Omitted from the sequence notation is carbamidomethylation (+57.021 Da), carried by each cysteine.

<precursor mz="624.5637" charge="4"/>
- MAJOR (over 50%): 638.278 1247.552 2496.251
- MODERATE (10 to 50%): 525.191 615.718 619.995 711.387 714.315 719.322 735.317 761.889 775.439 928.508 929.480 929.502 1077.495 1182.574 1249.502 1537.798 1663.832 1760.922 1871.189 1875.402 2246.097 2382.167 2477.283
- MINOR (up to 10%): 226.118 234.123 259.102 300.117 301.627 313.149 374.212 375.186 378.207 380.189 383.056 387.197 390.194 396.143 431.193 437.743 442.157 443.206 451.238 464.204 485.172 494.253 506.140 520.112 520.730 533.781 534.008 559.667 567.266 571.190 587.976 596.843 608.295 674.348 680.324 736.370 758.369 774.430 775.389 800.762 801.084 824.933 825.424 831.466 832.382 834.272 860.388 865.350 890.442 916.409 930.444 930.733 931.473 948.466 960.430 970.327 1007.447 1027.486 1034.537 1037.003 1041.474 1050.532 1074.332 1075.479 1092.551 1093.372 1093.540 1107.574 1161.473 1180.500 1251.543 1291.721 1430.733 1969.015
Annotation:
m/z 774.43: y_7
m/z 831.47: y_8
m/z 928.51: y_9
m/z 711.39: y_13^2
m/z 1663.83: y_15
m/z 1760.92: y_16
m/z 929.48: y_17^2
m/z 620.00: y_17^3
m/z 2382.17: y_21
m/z 380.19: b_3
m/z 638.28: b_5
m/z 735.32: b_6
m/z 832.38: b_7
m/z 960.43: b_8
m/z 1969.02: y_18-H2O
m/z 1182.57: y_21-H2O^2
m/z 494.25: internal MKPH
m/z 525.19: internal HEEE
Proposed sequence: LHEEEPPQNMKPHPGSDKPLSK
Confidence: good
Calculated mass: 2494.2275 Da
Precursor mass error: -0.7 ppm
Matched intensity: 26%
Backbone bonds with an ion: 10 of 21
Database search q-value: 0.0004
Protein match: Eukaryotic translation initiation factor 2A (Eif2a, Q8BJW6)
Precursor neutral mass: 2494.226 Da
Stretches of unproven order: H2-E3, M10-H13, S16-K22

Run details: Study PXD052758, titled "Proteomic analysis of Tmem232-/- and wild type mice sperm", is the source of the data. Sampled organism(s): Mus musculus. The study asks how loss of the transmembrane protein TMEM232 causes immotile, malformed sperm and male infertility in mice. Sperm from caudal epididymides of three Tmem232 knockout and three wild-type adult mice were compared by TMT-labelled quantitative proteomics. Recorded for this sample: material: sperm from caudal epididymis; time: 8 weeks old; multiplexed genotypes: Tmem232 knockout and wild type. The sample was digested using trypsin. Measurements were performed with timsTOF Pro as the instrument. Multiply charged fragments may be listed at their singly charged m/z, since the data were charge-deconvoluted.